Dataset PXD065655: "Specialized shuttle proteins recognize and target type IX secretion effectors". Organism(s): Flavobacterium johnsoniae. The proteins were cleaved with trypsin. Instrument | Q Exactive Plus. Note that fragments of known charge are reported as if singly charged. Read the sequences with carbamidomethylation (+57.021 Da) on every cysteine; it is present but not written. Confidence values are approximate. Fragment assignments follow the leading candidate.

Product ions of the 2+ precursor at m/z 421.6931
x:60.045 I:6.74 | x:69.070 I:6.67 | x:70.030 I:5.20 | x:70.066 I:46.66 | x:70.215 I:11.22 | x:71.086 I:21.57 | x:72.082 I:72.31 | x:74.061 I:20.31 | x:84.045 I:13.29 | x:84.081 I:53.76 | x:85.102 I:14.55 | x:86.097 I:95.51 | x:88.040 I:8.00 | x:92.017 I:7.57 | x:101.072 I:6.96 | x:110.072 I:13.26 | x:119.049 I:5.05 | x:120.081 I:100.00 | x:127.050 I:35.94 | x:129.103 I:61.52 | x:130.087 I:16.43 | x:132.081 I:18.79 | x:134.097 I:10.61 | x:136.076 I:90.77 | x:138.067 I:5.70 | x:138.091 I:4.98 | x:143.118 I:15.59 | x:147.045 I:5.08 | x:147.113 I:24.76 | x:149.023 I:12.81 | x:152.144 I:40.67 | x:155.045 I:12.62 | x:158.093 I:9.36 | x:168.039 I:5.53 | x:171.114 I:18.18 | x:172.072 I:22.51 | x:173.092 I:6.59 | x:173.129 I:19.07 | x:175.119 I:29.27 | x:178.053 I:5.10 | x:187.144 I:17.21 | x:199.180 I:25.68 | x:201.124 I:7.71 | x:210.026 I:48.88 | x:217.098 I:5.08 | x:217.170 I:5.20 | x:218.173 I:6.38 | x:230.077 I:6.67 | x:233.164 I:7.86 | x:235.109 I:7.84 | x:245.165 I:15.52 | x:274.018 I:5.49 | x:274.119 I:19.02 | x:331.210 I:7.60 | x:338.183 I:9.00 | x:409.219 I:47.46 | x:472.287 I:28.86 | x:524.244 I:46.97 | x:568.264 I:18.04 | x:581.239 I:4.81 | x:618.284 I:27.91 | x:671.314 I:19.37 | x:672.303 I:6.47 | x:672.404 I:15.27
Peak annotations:
ion	m/z
y1	175.119
y2	338.183
y3	409.219
y4	524.244
y5	671.314
b2	172.072
y1-NH3	158.093
b2-NH3	155.045
Imm-D	88.040
Imm-F	120.081
Imm-Y	136.076
Assignment: GNFDAYR, very strong
Modified residues: none; Precursor mass error: -0.3 ppm; Explained intensity: 28%; Bond coverage: 5 of 6; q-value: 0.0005; From protein: Uncharacterized protein (SAMN05444388_101456, A0A1M5GKI6); Residues: 590-596; Organism: Flavobacterium johnsoniae; Measured neutral mass: 841.372 Da; Order not shown by the fragments: G1-N2